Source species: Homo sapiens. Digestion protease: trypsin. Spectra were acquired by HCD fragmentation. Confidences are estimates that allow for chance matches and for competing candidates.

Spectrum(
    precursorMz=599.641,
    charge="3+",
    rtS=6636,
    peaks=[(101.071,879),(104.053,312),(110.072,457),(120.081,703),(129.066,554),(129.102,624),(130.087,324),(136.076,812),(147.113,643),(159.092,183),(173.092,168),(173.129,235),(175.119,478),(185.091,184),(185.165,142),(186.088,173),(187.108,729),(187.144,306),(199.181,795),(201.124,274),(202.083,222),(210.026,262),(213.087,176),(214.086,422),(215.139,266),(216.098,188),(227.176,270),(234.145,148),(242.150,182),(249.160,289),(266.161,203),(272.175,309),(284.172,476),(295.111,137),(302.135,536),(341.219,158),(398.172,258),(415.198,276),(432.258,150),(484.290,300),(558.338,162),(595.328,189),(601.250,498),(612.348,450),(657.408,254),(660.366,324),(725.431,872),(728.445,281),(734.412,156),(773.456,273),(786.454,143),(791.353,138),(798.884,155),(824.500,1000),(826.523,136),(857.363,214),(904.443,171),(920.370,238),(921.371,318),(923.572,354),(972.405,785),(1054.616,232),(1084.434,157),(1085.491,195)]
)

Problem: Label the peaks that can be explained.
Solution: a2 at 101.071, immonium M at 104.053, immonium H at 110.072, b2 at 129.066, y1-H2O at 129.102, y1-NH3 at 130.087, y1 at 147.113, b3 at 216.098, y2-H2O at 266.161, y2 at 284.172, internal VLQ at 341.219, y4 at 484.290, y5 at 612.348, y6 at 725.431, y7 at 824.500, y8 at 923.572, y9 at 1054.616

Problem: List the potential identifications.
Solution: GASNNNGQMVVLQSLHK, 99%

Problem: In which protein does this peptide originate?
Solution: T-box brain protein 1 (TBR1, Q16650), residues 316 to 332.

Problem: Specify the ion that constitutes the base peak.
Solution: m/z 824.500, ion y7, the last 7 residues (VLQSLHK), charge 1+.